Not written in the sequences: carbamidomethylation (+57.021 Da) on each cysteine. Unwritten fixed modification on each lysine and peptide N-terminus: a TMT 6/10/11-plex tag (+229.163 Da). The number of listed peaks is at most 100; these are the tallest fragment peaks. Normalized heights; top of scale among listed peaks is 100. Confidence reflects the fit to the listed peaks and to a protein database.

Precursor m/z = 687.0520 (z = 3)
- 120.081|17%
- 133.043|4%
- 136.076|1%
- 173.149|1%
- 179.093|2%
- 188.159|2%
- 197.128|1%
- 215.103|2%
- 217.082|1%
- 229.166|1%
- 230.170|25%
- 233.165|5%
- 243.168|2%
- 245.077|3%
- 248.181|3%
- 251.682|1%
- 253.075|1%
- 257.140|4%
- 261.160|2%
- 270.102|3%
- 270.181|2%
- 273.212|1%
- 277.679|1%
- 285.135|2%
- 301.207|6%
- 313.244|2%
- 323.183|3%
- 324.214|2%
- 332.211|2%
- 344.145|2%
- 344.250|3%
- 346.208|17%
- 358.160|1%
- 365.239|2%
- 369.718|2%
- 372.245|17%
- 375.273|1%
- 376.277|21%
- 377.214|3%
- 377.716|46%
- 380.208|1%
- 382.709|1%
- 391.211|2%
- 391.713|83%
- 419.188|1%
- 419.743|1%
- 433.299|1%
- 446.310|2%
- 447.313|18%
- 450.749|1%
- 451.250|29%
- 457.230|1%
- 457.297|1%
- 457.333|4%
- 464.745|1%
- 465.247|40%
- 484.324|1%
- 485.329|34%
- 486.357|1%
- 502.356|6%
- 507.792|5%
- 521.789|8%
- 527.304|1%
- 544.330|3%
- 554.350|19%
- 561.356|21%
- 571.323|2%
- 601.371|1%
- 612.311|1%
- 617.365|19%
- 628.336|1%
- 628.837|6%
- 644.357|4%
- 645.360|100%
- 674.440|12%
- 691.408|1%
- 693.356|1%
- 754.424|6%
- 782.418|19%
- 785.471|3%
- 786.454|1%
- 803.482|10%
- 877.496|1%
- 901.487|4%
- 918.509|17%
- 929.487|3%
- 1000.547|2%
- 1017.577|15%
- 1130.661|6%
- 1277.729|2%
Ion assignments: 376.277 is y1 | 447.313 is y2 | 561.356 is y3 | 674.440 is y4 | 803.482 is y5 | 918.509 is y6 | 1017.577 is y7 | 1130.661 is y8 | 1277.729 is y9 | 301.207 is b1 | 372.245 is b2 | 485.329 is b3 | 645.360 is b4 | 782.418 is b5 | 391.713 is b5²⁺ | 929.487 is b6 | 465.247 is b6²⁺ | 521.789 is b7²⁺ | 571.323 is b8²⁺ | 628.837 is b9²⁺ | 693.356 is b10²⁺ | 544.330 is y3-NH3 | 785.471 is y5-H2O | 786.454 is y5-NH3 | 901.487 is y6-NH3 | 450.749 is y6-H2O²⁺ | 451.250 is y6-NH3²⁺ | 1000.547 is y7-NH3 | 382.709 is b5-H2O²⁺ | 273.212 is a1 | 344.250 is a2 | 457.333 is a3 | 617.365 is a4 | 754.424 is a5 | 215.103 is VD internal | 217.082 is DE-CO internal | 233.165 is FI-CO internal | 245.077 is DE internal | 257.140 is HF-CO internal | 261.160 is FI internal | 285.135 is HF internal | 344.145 is VDE internal | 358.160 is DEL internal | 457.230 is IVDE internal | 120.081 is imm. F | 133.043 is imm. C(cam) | 230.170 is intact tag
Putative peptide: AALCHFIVDELNAK (confidence 99%)
Modified residues: only the fixed ones | Formula: C87[13C]8H153N21[15N]2O25S | Precursor error: +0.2 ppm | Intensity explained: 79% | Bonds covered: 13 of 13 | Measured neutral mass: 2058.134 Da | Residues the ladder does not order: none

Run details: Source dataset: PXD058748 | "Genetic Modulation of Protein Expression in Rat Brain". organism=Rattus norvegicus. Sample conditions: material: whole brain. Cleaved with trypsin. MS/MS on Orbitrap Fusion, fragmentation by HCD.